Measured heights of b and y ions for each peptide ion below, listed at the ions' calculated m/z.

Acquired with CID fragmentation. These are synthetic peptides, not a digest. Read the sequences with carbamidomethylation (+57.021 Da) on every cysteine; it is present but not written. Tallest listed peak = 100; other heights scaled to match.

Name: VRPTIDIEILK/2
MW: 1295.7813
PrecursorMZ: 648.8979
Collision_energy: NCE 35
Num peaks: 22
256.177 15 b2
260.197 15 y2
341.698 2 b6^2
373.281 13 y3
398.240 4 b7^2
454.277 2 b4
462.761 24 b8^2
502.324 7 y4
519.303 17 b9^2
521.313 10 y9^2
567.361 6 b5
575.845 7 b10^2
599.364 4 y10^2
615.408 71 y5
682.388 84 b6
730.435 4 y6
795.472 13 b7
843.519 4 y7
924.515 100 b8
1037.599 89 b9
1041.619 54 y9
1150.683 64 b10

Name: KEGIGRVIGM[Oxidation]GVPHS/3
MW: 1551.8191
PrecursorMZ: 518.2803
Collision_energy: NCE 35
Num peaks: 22
243.109 2 y2
258.145 2 b2
322.147 12 y6^2
340.162 19 y3
427.266 3 b8^2
428.250 1 b4
439.230 2 y4
456.734 4 y9^2
485.272 11 b5
496.251 4 y5
529.295 2 b10^2
557.805 5 b11^2
563.295 10 y11^2
607.340 34 b12^2
619.837 4 y12^2
641.373 3 b6
648.348 51 y13^2
655.866 9 b13^2
700.308 4 y7
712.869 100 y14^2
724.396 25 b14^2
740.441 1 b7

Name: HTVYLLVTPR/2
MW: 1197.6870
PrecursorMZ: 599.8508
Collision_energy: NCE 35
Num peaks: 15
239.114 32 b2
272.172 7 y2
338.182 7 b3
373.219 24 y3
472.288 22 y4
501.246 8 b4
585.372 22 y5
614.330 8 b5
698.456 20 y6
727.414 13 b6
826.482 19 b7
861.519 52 y7
927.530 9 b8
960.588 100 y8
1061.635 38 y9

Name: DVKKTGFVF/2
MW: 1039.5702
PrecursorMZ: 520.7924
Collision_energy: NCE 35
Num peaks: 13
166.086 3 y1
215.103 6 b2
265.155 3 y2
413.745 29 y7^2
438.253 8 b8^2
463.279 100 y8^2
471.293 2 b4
570.292 1 y5
572.340 2 b5
698.387 14 y6
776.430 6 b7
826.482 16 y7
875.499 6 b8

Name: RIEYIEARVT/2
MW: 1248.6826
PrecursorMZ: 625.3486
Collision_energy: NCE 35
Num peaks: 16
270.192 2 b2
399.235 15 b3
402.716 2 b6^2
446.272 80 y4
516.285 100 b8^2
562.298 6 b4
565.819 14 b9^2
575.315 41 y5
675.382 15 b5
688.399 3 y6
804.425 94 b6
851.462 20 y7
875.462 10 b7
980.505 7 y8
1031.563 2 b8
1093.589 9 y9

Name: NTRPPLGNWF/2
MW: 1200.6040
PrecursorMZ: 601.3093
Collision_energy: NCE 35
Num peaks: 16
216.098 3 b2
352.166 8 y2
372.199 37 b3
425.730 2 b8^2
466.208 2 y3
469.252 1 b4
493.764 2 y8^2
518.770 100 b9^2
523.230 4 y4
544.288 2 y9^2
679.389 10 b6
736.410 3 b7
830.420 36 y7
850.453 17 b8
986.521 9 y8
1036.532 7 b9

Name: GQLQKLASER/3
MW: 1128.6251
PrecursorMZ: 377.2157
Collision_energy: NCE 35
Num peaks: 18
186.087 15 b2
196.100 2 y3^2
231.619 2 y4^2
288.161 2 y5^2
299.171 4 b3
304.162 3 y2
334.708 11 b6^2
352.208 6 y6^2
370.227 14 b7^2
391.194 26 y3
413.743 1 b8^2
416.238 17 y7^2
427.230 2 b4
462.231 17 y4
472.780 100 y8^2
555.325 2 b5
575.315 1 y5
668.409 1 b6

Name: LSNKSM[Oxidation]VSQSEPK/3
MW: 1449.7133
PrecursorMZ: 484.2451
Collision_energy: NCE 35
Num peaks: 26
201.123 9 b2
244.166 12 y2
338.169 4 y6^2
339.168 4 b6^2
373.208 2 y3
387.703 2 y7^2
388.702 6 b7^2
432.218 10 b8^2
443.261 2 b4
460.240 11 y4
461.221 5 y8^2
496.247 2 b9^2
504.737 2 y9^2
530.293 2 b5
539.763 2 b10^2
568.784 3 y10^2
588.299 17 y5
604.285 8 b11^2
625.806 96 y11^2
652.811 3 b12^2
669.322 100 y12^2
675.331 23 y6
677.329 5 b6
774.399 5 y7
776.397 4 b7
1008.467 2 y9

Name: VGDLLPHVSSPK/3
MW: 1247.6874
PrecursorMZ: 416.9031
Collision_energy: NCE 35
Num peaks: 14
157.097 10 b2
272.124 6 b3
327.682 4 y6^2
331.198 1 y3
366.706 2 b7^2
376.208 17 y7^2
385.208 2 b4
432.751 14 y8^2
489.293 21 y9^2
498.292 3 b5
517.298 3 y5
546.806 57 y10^2
575.317 100 y11^2
751.410 25 y7

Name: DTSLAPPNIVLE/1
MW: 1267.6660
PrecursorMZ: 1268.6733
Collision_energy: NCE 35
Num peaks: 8
684.393 1 y6
781.445 100 y7
852.483 12 y8
909.468 12 b9
965.567 2 y9
1008.536 16 b10
1052.599 3 y10
1121.620 18 b11

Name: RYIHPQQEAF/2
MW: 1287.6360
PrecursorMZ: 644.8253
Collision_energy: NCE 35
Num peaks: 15
320.172 2 b2
398.217 4 b6^2
433.256 12 b3
462.246 13 b7^2
494.225 4 y4
526.767 49 b8^2
562.286 97 b9^2
566.775 16 y9^2
570.315 100 b4
622.283 8 y5
667.367 2 b5
719.336 54 y6
795.426 13 b6
856.395 9 y7
923.485 3 b7

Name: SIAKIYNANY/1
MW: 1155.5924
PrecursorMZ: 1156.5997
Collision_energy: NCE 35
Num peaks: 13
367.161 3 y3
400.255 22 b4
481.204 5 y4
513.340 100 b5
644.267 37 y5
676.403 87 b6
757.352 20 y6
790.446 37 b7
861.483 93 b8
885.446 54 y7
956.484 70 y8
975.526 81 b9
1069.568 2 y9

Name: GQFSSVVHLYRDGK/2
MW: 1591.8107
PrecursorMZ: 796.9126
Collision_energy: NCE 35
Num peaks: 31
319.161 4 y3
333.156 3 b3
420.188 4 b4
444.738 3 y7^2
475.262 16 y4
478.253 2 b9^2
494.272 2 y8^2
507.220 2 b5
543.806 2 y9^2
587.322 4 y10^2
606.288 10 b6
630.838 11 y11^2
638.326 57 y5
695.349 47 b12^2
704.373 45 y12^2
705.357 13 b7
723.860 20 b13^2
751.410 55 y6
768.402 14 y13^2
842.416 30 b8
888.469 100 y7
955.500 41 b9
987.537 70 y8
1086.605 14 y9
1118.563 22 b10
1173.637 11 y10
1260.670 15 y11
1274.664 9 b11
1389.691 22 b12
1407.738 7 y12
1446.712 3 b13